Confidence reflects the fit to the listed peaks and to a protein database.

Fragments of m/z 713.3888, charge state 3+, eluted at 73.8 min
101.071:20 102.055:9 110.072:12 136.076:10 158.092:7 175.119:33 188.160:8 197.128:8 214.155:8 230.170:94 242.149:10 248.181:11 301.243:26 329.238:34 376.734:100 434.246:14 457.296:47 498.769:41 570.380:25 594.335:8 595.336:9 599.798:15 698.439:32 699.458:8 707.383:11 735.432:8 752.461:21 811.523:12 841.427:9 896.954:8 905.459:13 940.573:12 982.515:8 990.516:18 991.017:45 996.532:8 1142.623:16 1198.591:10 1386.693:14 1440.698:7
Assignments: Imm-Q = 101.071, Imm-E = 102.055, Imm-Y = 136.076, y1-17 = 158.092, y1 = 175.119, QL-28 internal = 214.155, whole tag = 230.170, QL internal = 242.149, a1 = 301.243, b1 = 329.238, y4^2+ = 376.734, y5^2+ = 434.246, b2 = 457.296, y6^2+ = 498.769, b3 = 570.380, y8^2+ = 599.798, b4 = 698.439, prec-18^3+ = 707.383, y4-17 = 735.432, y4 = 752.461, b5 = 811.523, y12^2+ = 841.427, y13-17^2+ = 896.954, y13^2+ = 905.459, b6 = 940.573, b13^2+ = 982.515, y6 = 996.532, b8 = 1142.623, y8 = 1198.591, b10 = 1386.693
Best candidate: (tmt)-VQLQLESDEDGK(tmt)YR
Reliability: 99%
PTMs: a TMT 6/10/11-plex tag on the N-terminus and a TMT 6/10/11-plex tag on K12
Matched intensity: 83%
Bond coverage: 10 of 13
Order not shown by the fragments: S7-D8, G11-Y13

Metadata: The sample was sourced from Equus caballus. Recorded for this sample: material: saliva; mixed conditions: acute abdominal disease and healthy horses with pooled internal standard. Protease for the digest: trypsin. Recorded on Q Exactive Plus.